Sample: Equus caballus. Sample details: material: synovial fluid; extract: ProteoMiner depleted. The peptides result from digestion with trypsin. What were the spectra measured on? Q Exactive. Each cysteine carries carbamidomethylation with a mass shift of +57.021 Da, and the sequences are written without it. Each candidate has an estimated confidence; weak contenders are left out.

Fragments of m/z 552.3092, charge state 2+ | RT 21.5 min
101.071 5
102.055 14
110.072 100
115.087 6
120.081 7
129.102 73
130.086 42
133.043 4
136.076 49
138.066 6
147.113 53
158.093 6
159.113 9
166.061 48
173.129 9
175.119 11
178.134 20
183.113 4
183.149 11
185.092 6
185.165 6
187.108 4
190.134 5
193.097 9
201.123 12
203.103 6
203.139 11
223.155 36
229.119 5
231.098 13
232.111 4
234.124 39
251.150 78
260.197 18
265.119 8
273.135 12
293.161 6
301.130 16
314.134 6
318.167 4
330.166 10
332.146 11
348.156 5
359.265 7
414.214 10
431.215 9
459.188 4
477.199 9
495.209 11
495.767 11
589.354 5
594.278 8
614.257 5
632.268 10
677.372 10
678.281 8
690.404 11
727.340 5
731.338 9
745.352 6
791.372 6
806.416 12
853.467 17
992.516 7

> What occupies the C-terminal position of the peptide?
Lysine, K.

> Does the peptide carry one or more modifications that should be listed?
None to report.

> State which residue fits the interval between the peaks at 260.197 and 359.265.
For a gap of 99.068, the match is valine (V), with residue mass 99.068.

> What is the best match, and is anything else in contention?
LHYTTEVIK [99%]

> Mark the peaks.
102.055 -> immonium E; 110.072 -> immonium H; 129.102 -> y_1-18; 130.086 -> y_1-17; 136.076 -> immonium Y; 147.113 -> y_1; 185.092 -> int TT-18; 201.123 -> int EV-28; 203.103 -> int TT; 223.155 -> a_2; 229.119 -> int EV; 231.098 -> int TE; 251.150 -> b_2; 260.197 -> y_2; 265.119 -> int YT; 273.135 -> int HY-28; 301.130 -> int HY; 314.134 -> int TTE-18; 330.166 -> int TEV; 332.146 -> int TTE; 359.265 -> y_3; 414.214 -> b_3; 431.215 -> int TTEV; 495.209 -> int YTTE; 495.767 -> y_8^2; 589.354 -> y_5; 690.404 -> y_6; 727.340 -> b_6-18; 745.352 -> b_6; 853.467 -> y_7

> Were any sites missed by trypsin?
The peptide contains none.